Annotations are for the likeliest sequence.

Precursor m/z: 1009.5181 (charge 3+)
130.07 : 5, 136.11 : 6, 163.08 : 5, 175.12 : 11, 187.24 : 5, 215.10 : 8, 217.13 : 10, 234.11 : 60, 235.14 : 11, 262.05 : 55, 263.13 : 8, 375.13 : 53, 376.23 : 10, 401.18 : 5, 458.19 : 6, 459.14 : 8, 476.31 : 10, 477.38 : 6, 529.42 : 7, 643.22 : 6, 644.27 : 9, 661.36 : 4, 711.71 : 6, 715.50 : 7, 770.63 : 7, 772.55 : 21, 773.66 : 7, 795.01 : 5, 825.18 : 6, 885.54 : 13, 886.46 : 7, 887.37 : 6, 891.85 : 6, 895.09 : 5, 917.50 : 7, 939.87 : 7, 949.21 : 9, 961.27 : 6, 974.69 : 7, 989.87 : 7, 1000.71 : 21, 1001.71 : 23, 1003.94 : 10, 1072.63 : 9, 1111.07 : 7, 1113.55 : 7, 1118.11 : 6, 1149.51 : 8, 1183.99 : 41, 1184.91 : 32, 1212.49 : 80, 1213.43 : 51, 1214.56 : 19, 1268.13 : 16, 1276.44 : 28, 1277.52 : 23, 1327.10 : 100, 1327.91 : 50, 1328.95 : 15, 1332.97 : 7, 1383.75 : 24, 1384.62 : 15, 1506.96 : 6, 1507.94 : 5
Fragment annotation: 136.11 is imm Y; 175.12 is y1+; 234.11 is a2+; 262.05 is b2+; 375.13 is b3+; 376.23 is b3+ 13C; 401.18 is y3+; 458.19 is b4-H2O+; 459.14 is b4-NH3+; 476.31 is b4+; 529.42 is y4+; 643.22 is b6-H2O+; 644.27 is b6-NH3+; 661.36 is b6+; 715.50 is y5+; 772.55 is y6+; 773.66 is y6+ 13C; 885.54 is y7+; 886.46 is y7+ 13C; 1000.71 is y8+; 1003.94 is parent-H2O+++; 1113.55 is y9+; 1183.99 is y19++; 1212.49 is y20++; 1276.44 is y21++; 1327.10 is y22++; 1506.96 is y12+; 1507.94 is y12+ 13C
Candidate: NFITQGPYENRTVYETLDIGWQLLR (0.99)
Calculated mass: 3025.5298 Da
Intensity explained: 58%
Neutral mass: 3025.532 Da
Stretches of unproven order: N1-F2, P7-V13, Y14-T16

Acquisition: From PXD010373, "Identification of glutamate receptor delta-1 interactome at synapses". Sample source (organism): Mus musculus. Experimental condition: strain: Swiss; material: brain synaptic membrane fraction; time: postnatal day 15; extract: immunoprecipitation, on-bead tryptic digest. Digestion protease: trypsin. Mass spectrometer: Orbitrap Fusion Lumos. Fragmentation method: HCD. Fragment masses are of low resolution, good to about 0.5 m/z.